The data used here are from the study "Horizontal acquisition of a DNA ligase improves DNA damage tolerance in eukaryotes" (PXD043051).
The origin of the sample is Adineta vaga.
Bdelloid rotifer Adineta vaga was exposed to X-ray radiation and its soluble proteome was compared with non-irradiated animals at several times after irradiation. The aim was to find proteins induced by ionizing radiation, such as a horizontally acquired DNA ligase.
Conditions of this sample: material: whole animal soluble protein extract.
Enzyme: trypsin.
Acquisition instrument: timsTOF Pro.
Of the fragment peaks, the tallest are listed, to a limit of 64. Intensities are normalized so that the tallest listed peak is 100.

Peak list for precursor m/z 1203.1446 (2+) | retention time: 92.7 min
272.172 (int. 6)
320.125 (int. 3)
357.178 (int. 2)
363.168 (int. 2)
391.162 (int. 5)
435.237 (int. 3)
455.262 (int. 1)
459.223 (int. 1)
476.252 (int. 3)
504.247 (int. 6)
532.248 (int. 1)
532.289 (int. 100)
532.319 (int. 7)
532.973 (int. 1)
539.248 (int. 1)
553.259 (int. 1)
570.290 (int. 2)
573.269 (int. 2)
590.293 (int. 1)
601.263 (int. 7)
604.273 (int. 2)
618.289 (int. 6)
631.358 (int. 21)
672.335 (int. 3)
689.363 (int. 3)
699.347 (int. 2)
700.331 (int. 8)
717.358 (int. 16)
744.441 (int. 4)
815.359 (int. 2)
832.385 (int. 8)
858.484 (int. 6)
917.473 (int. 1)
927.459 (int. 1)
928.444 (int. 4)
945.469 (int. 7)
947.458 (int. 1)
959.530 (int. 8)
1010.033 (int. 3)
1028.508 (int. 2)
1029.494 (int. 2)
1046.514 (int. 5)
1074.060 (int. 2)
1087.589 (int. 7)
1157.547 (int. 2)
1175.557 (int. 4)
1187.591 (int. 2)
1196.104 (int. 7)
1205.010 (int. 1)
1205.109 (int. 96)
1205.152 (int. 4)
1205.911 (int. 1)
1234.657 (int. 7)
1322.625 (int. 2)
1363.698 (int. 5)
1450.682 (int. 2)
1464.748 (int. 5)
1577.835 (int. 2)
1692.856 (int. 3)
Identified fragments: -
Rank 1: unassigned